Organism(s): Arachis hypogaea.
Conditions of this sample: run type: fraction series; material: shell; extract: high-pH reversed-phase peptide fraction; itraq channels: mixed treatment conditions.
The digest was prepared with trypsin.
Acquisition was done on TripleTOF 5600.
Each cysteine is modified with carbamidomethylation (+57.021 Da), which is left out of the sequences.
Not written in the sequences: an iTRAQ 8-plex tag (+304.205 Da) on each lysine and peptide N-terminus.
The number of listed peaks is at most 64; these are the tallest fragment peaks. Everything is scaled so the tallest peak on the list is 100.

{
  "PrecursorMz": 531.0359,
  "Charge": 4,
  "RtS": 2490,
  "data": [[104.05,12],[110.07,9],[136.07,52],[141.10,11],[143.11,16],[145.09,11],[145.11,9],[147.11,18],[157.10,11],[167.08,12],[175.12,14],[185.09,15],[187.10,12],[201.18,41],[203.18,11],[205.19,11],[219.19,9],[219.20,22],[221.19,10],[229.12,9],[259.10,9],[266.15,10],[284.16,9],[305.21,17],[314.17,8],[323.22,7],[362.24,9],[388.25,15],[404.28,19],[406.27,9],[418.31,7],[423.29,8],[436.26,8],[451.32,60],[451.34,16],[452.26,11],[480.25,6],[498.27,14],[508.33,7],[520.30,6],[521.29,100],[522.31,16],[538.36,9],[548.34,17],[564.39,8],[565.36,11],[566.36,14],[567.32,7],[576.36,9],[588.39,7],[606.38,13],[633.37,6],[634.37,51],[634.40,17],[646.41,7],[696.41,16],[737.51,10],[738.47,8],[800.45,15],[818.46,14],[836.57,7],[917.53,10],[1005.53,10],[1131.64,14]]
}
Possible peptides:
1) TDLPSVVDMYMNK [0.99]
Bonds covered: 7 of 12 | Residues whose order the peaks leave open: T1-D2, P4-S5, V7-Y10
Marked peaks:
521.29,b2+
451.32,y1+
136.07,Imm-Y
634.37,b3+
548.34,y2-NH3+
696.41,y3+
800.45,b5-H2O+
818.46,b5+
606.38,a3+
565.36,y2+
917.53,b6+
266.15,int PSV-H2O
284.16,int PSV
314.17,int VVD